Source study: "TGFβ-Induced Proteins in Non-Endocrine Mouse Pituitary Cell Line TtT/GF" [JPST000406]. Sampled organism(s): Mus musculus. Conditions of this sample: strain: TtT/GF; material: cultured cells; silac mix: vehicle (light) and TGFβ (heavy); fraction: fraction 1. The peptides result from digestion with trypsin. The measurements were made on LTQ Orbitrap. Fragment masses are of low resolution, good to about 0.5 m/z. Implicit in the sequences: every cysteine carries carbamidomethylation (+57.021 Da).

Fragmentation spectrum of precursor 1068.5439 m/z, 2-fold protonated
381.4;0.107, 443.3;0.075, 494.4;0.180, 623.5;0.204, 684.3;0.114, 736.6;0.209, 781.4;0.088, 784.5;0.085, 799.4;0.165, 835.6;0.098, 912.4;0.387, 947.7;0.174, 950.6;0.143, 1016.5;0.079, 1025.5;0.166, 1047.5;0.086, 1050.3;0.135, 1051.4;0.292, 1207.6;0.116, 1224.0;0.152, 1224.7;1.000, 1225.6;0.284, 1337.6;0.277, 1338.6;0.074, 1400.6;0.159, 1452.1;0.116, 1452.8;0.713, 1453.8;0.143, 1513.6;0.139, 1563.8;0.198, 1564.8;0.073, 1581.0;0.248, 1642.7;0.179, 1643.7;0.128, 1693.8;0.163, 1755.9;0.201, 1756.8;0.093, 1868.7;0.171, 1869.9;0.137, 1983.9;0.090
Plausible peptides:
  IEAELQDICNDVLELLDK(+6) 0.99
Modifications: a heavy SILAC label on K18; Molecular formula: C85[13C]6H152N22O34S; Calculated mass: 2135.0763 Da; Error: -1.4 ppm; Matched intensity: 87%
Ion assignments:
| m/z | ion |
|---|---|
| 1224.7 | y10 |
| 1452.8 | y12 |
| 912.4 | b8 |
| 1225.6 | y10 iso1 |
| 1337.6 | y11 |
| 1581.0 | y13 |
| 736.6 | y6 |
| 623.5 | y5 |
| 1755.9 | b15 |
| 1563.8 | y13-NH3 |
| 494.4 | y4 |
| 1642.7 | b14 |
| 947.7 | y16²⁺ |
| 1868.7 | b16 |
| 799.4 | b7 |
| 1693.8 | y14 |
| 1400.6 | b12 |
| 950.6 | y8 |
| 1453.8 | y12 iso1 |
| 1513.6 | b13 |
| 1869.9 | b16 iso1 |
| 1643.7 | b14 iso1 |
| 1207.6 | y10-NH3 |
| 684.3 | b6 |
| 381.4 | y3 |
| 835.6 | y7 |
| 1756.8 | b15 iso1 |
| 1983.9 | b17 |
| 781.4 | b7-H2O |
| 1047.5 | y9-NH3 |
| 443.3 | b4 |
| 1338.6 | y11 iso1 |
| 1564.8 | y13-NH3 iso1 |